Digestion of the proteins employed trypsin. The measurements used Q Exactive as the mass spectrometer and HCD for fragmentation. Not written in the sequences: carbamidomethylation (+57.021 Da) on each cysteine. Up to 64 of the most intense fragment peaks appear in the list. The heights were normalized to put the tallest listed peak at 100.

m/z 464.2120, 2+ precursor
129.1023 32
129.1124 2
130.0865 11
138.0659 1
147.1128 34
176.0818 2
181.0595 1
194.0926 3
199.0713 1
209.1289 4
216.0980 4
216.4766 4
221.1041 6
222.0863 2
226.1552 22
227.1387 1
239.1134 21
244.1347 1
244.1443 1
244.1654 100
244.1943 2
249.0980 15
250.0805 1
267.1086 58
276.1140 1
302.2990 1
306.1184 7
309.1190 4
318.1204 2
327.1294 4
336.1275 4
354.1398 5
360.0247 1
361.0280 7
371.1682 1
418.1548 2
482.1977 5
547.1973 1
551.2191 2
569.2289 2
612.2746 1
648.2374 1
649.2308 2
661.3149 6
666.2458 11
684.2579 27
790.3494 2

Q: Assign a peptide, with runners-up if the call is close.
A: HESQSDPK
Match confidence: almost certain

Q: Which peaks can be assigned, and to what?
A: [(147.1128, "y1"), (244.1654, "y2"), (661.3149, "y6"), (790.3494, "y7"), (267.1086, "b2"), (354.1398, "b3"), (482.1977, "b4"), (569.2289, "b5"), (684.2579, "b6"), (129.1023, "y1-H2O"), (130.0865, "y1-NH3"), (226.1552, "y2-H2O"), (227.1387, "y2-NH3"), (249.0980, "b2-H2O"), (336.1275, "b3-H2O"), (551.2191, "b5-H2O"), (276.1140, "b5-H2O 2+"), (666.2458, "b6-H2O"), (239.1134, "a2"), (216.0980, "internal SQ"), (418.1548, "internal SQSD")]

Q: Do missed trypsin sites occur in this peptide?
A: No.

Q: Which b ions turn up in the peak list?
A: b2, b3, b4, b5 and b6.

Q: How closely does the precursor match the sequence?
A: Calculated m/z: 464.2120; error: +0.1 ppm.